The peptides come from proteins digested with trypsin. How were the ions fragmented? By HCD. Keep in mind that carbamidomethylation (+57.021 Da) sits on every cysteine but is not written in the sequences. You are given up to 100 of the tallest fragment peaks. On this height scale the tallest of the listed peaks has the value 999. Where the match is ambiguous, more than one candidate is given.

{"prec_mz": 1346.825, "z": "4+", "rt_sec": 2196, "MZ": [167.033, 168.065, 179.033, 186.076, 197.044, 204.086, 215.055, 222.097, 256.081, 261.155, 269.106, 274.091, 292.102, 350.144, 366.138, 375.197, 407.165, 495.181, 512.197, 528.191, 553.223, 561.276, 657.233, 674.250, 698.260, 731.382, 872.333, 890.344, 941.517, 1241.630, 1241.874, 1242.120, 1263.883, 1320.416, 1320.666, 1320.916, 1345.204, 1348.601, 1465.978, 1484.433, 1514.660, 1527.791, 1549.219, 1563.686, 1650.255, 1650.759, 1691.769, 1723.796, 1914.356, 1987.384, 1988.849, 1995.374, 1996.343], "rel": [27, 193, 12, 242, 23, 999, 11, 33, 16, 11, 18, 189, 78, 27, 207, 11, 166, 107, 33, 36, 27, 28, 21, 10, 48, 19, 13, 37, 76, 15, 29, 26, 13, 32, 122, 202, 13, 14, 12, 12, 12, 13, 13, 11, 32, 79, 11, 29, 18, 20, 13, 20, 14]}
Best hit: none found
Measured neutral mass: 5383.271 Da